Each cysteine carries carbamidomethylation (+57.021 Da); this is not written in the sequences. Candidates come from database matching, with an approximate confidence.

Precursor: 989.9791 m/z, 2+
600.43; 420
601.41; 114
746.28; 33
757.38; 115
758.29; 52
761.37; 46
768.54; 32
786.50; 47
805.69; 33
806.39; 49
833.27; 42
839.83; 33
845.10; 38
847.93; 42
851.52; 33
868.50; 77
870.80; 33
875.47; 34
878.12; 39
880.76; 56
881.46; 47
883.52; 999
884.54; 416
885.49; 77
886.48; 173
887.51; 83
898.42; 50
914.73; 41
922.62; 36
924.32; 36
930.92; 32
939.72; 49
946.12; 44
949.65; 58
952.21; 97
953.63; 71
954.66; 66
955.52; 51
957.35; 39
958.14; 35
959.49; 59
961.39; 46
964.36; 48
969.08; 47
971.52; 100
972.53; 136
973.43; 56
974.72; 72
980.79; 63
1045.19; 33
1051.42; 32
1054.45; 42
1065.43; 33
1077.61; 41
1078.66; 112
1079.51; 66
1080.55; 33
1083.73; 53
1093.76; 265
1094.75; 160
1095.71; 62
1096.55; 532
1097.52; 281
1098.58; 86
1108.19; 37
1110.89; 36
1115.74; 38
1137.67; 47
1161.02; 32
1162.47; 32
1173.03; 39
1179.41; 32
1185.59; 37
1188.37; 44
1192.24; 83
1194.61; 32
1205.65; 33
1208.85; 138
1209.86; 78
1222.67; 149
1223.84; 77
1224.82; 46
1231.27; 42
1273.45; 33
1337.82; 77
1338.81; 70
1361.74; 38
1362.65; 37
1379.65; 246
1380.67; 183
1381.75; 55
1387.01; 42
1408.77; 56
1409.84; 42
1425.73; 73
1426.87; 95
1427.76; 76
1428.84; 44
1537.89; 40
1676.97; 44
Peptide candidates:
1. SPEQEADEPIPWPSIQR	99%
Chemical formula: C87H131N23O30
Calculated monoisotopic mass: 1977.9432 Da
Error: +0.2 ppm
Share of listed intensity explained: 57%
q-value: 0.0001
Protein match: Torsin-3A (Tor3a, Q5M936)
Position in protein: 30-46
Organism: Rattus norvegicus
Observed mass: 1977.944 Da
Matched peaks:
y_7: 883.52
b_10: 1096.55
y_5: 600.43
y_7 iso1: 884.54
b_10 iso1: 1097.52
y_9: 1093.76
b_12: 1379.65
b_12 iso1: 1380.67
b_8: 886.48
y_9 iso1: 1094.75
y_10: 1222.67
b_7: 757.38
y_5 iso1: 601.41
b_10-H2O: 1078.66
b_8 iso1: 887.51
y_10 iso1: 1223.84
b_8-H2O: 868.50
y_11: 1337.82
y_11 iso1: 1338.81
y_12: 1408.77
b_7 iso1: 758.29
y_6: 786.50
b_15: 1676.97
y_12 iso1: 1409.84
y_13: 1537.89
b_12-H2O: 1361.74
y_10-NH3: 1205.65
y_6-H2O: 768.54

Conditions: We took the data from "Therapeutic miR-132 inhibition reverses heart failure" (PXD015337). The sample comes from Rattus norvegicus. Neonatal rat cardiomyocytes were transfected with pre-miR-132 or a negative control miRNA to study how miR-132 overexpression changes the membrane proteome. The proteomic data support a larger study of antimiR-132 as a heart failure therapy. Experimental condition: material: neonatal rat cardiomyocytes, membrane protein fraction. Digestion was done with trypsin. The mass spectrometer used for acquisition was Orbitrap Fusion Lumos. Fragment m/z values are accurate only to about 0.5.